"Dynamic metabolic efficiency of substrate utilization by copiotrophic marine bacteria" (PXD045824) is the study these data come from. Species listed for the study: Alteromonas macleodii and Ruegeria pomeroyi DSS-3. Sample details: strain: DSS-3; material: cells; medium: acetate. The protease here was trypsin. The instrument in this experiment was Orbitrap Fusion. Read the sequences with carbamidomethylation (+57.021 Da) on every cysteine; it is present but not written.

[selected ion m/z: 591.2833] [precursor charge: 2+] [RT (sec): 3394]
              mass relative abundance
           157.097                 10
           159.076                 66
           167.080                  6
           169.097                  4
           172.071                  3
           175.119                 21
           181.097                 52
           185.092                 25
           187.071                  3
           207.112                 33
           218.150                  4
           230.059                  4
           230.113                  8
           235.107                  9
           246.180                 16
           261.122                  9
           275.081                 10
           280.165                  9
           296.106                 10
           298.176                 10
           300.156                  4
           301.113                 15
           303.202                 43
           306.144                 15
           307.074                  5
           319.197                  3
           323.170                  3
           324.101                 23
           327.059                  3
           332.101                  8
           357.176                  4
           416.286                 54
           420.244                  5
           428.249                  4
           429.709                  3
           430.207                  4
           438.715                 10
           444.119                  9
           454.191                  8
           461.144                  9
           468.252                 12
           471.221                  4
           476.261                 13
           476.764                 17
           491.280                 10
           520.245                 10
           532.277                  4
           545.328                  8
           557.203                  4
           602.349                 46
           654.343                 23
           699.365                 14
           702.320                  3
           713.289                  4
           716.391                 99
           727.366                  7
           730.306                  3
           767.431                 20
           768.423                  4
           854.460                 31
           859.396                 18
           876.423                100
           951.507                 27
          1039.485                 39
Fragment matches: {"y8": 876.423, "y7": 716.391, "internal-GE-28": 159.076, "y4": 416.286, "y6": 602.349, "y3": 303.202, "y9": 1039.485, "internal-AY-28": 207.112, "internal-YC": 324.101, "y8-17": 859.396, "y2": 246.180, "internal-NGE": 301.113, "b3": 306.144, "y7-17": 699.365, "internal-YC-28": 296.106, "internal-GV": 157.097, "y8^2+": 438.715, "y9^2+": 520.245, "internal-CN": 275.081, "internal-AY": 235.107, "internal-CNGE": 461.144, "y5": 545.328, "internal-CNG": 332.101, "internal-GEL": 300.156, "internal-GELG": 357.176, "internal-GE": 187.071, "internal-NG": 172.071, "y8-18^2+": 429.709}
Proposed peptide: AAYCNGELGVK 99%
Modified residues: only the fixed ones; Elemental formula: C50H80N14O17S; Precursor error: -2.2 ppm; Matched intensity: 64%; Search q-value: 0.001; Precursor neutral mass: 1180.552 Da